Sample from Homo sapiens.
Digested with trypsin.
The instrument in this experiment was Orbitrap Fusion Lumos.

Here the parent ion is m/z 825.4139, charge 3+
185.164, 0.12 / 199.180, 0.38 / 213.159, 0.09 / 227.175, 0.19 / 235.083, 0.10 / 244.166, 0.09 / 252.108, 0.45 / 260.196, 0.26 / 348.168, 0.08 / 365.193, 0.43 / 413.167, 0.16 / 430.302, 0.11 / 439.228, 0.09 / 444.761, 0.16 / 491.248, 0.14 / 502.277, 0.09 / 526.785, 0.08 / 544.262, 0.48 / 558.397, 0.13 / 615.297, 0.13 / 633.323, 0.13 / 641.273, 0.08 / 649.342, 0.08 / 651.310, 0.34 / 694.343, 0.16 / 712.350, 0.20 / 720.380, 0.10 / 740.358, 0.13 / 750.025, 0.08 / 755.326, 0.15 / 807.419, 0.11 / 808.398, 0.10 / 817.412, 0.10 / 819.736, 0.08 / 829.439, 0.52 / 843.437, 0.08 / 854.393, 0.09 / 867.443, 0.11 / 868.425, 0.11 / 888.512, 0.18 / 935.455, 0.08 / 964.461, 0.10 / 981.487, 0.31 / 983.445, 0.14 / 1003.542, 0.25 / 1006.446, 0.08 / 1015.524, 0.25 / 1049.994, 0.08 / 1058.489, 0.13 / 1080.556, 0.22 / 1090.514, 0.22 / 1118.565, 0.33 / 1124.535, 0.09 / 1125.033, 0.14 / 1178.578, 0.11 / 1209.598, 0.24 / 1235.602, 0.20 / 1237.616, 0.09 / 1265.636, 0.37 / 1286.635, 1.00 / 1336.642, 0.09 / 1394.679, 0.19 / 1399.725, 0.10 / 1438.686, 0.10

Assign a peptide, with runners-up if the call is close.
1. ILNNGHAFNVEFDDSQDKAVLK 99%

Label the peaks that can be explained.
  199.180 a2
  1265.636 y11
  1118.565 y10
  981.487 b9
  260.196 y2
  1003.542 y9
  1209.598 b11
  1080.556 b10
  227.175 b2
  1394.679 y12
  888.512 y8
  444.761 y8²⁺
  1125.033 y20²⁺ M+1
  491.248 b9²⁺
  633.323 y11²⁺
  558.397 y5
  1058.489 b19²⁺
  430.302 y4
  867.443 b8
  964.461 b9-NH3
  720.380 b7
  1124.535 y20²⁺
  502.277 y9²⁺
  1237.616 p²⁺
  819.736 p-NH3³⁺
  750.025 y20³⁺
  649.342 b6